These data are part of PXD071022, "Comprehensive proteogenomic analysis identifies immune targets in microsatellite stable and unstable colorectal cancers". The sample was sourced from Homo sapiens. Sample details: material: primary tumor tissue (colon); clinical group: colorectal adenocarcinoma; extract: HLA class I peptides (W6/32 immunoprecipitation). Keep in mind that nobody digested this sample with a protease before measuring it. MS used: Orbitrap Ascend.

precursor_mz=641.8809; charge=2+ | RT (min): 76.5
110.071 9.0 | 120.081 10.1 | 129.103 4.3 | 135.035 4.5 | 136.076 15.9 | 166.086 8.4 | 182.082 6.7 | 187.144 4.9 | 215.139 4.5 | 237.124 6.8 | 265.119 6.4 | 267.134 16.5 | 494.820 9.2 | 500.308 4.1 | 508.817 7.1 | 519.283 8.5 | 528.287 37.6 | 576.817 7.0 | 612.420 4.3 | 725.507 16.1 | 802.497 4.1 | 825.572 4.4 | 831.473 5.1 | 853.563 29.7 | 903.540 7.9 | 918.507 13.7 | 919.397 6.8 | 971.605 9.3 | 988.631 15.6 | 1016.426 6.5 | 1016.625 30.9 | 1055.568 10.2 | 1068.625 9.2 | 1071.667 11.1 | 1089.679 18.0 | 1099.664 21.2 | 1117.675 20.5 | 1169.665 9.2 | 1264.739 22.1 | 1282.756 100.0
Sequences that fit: {"ITKRLLQYTF": "99%"}
Elemental formula: C61H99N15O15 | Monoisotopic mass: 1281.7445 Da | Explained intensity: 66% | Bonds covered: 7 of 9 | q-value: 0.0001 | Protein match: NEDD4-binding protein 1 (N4BP1, O75113) | Species: Homo sapiens | Observed mass: 1281.747 Da
Fragment assignments: 1282.756 [precursor]; 1016.625 [b8]; 853.563 [b7]; 1099.664 [b9-H2O]; 1117.675 [b9]; 1089.679 [a9]; 267.134 [y2]; 725.507 [b6]; 136.076 [Y immonium]; 988.631 [a8]; 120.081 [F immonium]; 1169.665 [y9]; 1068.625 [y8]; 166.086 [y1]; 508.817 [b8^2]; 237.124 [int. YT-CO]; 265.119 [int. YT]; 187.144 [a2]; 215.139 [b2]; 825.572 [a7]; 612.420 [b5]; 500.308 [b8-NH3^2]